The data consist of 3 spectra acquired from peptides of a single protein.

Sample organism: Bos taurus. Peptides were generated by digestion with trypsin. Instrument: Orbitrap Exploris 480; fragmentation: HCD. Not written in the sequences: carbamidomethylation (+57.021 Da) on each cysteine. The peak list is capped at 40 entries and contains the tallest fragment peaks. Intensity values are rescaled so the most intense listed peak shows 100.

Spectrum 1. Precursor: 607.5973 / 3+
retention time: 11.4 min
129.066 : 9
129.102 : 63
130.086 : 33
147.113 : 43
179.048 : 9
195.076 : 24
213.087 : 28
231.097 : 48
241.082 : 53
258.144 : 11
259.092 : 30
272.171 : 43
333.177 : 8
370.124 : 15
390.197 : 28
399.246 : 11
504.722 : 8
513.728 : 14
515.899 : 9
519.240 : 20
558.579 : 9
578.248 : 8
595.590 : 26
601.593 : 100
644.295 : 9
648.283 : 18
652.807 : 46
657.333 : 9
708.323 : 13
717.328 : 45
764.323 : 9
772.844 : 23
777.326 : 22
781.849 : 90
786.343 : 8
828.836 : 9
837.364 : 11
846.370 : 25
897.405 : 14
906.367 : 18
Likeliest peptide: EEEEGRGKEEEEGGEK
ID confidence: very high, 99%
Fragment matches: 129.102 y1-H2O, 130.086 y1-NH3, 147.113 y1, 231.097 a2, 241.082 b2-H2O, 258.144 y2-H2O, 259.092 b2, 333.177 y3, 370.124 b3-H2O, 390.197 y4, 399.246 int(GRGK), 513.728 b9-H2O++, 519.240 y5, 578.248 b10-H2O++, 601.593 p-H2O+++, 644.295 y12-NH3++, 648.283 y6, 652.807 y12++, 708.323 y13-H2O++, 717.328 y13++, 772.844 y14-H2O++, 777.326 y7, 781.849 y14++, 828.836 b15-H2O++, 837.364 y15-H2O++, 846.370 y15++, 897.405 b8-H2O, 906.367 y8

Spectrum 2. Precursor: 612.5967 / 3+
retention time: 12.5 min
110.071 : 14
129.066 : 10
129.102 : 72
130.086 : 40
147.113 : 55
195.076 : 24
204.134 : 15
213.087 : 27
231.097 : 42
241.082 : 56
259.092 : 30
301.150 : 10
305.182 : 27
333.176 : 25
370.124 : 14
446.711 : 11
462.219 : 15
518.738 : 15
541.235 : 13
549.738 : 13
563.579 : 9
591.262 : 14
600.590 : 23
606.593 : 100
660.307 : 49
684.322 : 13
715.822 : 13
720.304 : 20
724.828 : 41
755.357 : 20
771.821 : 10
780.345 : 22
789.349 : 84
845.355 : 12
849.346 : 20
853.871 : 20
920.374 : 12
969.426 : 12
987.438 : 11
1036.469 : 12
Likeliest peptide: EEEEGREKEEEEGEK
ID confidence: very high, 99%
Fragment matches: 129.102 y1-H2O, 130.086 y1-NH3, 147.113 y1, 231.097 a2, 241.082 b2-H2O, 259.092 b2, 333.176 y3, 370.124 b3-H2O, 462.219 y4, 549.738 b9-H2O++, 591.262 y5, 606.593 p-H2O+++, 660.307 y11++, 715.822 y12-H2O++, 720.304 y6, 724.828 y12++, 780.345 y13-H2O++, 789.349 y13++, 849.346 y7, 853.871 y14++, 969.426 b8-H2O, 987.438 b8

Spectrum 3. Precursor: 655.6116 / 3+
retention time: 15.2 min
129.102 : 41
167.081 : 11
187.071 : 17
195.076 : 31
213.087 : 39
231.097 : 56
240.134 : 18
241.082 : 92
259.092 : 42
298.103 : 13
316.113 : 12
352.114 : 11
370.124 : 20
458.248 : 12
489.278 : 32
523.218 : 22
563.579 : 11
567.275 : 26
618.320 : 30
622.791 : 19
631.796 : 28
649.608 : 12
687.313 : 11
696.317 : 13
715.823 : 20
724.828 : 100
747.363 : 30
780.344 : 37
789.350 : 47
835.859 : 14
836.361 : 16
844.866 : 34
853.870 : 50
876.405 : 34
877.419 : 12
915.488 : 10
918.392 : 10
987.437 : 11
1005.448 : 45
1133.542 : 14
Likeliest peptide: EEEEGEEKEEEEGREK
ID confidence: very high, 99%
Fragment matches: 129.102 y1-H2O, 187.071 int(EG), 231.097 a2, 241.082 b2-H2O, 259.092 b2, 298.103 int(EEG-H2O), 316.113 int(EEG), 370.124 b3-H2O, 489.278 y4, 567.275 y9++, 618.320 y5, 622.791 y10-H2O++, 631.796 y10++, 649.608 p-H2O+++, 687.313 y11-H2O++, 696.317 y11++, 715.823 y12-H2O++, 724.828 y12++, 747.363 y6, 780.344 y13-H2O++, 789.350 y13++, 844.866 y14-H2O++, 853.870 y14++, 876.405 y7, 918.392 y15++, 987.437 y8-H2O, 1005.448 y8, 1133.542 y9

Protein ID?
Cyclic nucleotide-gated channel beta-1 (CNGB1, Q28181).

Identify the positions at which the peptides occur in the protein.
EEEEGEEKEEEEGREK (378-393), EEEEGREKEEEEGEK (386-400), EEEEGRGKEEEEGGEK (425-440).

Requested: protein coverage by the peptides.
Sequence coverage: 39/1394 residues, 3%.